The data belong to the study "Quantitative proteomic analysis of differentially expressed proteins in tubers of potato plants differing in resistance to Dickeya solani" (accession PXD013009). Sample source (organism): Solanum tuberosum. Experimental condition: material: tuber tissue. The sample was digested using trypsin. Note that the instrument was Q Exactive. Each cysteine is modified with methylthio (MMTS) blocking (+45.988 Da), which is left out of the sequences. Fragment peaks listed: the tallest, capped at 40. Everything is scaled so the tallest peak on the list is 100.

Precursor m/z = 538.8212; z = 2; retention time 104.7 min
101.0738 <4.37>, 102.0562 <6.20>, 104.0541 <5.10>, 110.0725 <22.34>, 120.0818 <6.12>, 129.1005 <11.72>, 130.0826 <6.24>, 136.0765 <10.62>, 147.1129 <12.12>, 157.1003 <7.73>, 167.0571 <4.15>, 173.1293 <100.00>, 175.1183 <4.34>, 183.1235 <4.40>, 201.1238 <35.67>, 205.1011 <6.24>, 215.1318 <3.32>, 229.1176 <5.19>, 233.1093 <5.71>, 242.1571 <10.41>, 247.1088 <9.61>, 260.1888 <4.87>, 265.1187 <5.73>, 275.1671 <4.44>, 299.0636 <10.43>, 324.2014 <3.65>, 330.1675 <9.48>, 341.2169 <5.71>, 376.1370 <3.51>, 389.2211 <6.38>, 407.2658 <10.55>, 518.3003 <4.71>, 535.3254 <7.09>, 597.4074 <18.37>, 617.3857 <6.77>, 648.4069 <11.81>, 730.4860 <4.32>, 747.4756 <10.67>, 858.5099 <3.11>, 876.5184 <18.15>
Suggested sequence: SLEVIQFLK
P(correct): 0.99
Close rivals: nothing close
Modified residues: none
Formula: C51H85N11O14
Monoisotopic mass: 1075.6277 Da
Error: +0.1 ppm
Intensity explained: 59%
Bonds covered: 6 of 8
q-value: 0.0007
Source protein: HP domain-containing protein (KY290_023302, A0ABQ7V6X6)
Protein positions: 192-200
Measured neutral mass: 1075.628 Da
Order not fixed by the main ion series: S1-L2, F7-L8
Identified fragments:
- a2, 173.13
- b2, 201.12
- y7, 876.52
- y1, 147.11
- y5, 648.41
- y6, 747.48
- y3, 407.27
- b3, 330.17
- y4, 535.33
- IQF internal, 389.22
- E immonium, 102.06
- F immonium, 120.08
- VIQ internal, 341.22
- EV internal, 229.12
- y4-NH3, 518.30
- y7-H2O, 858.51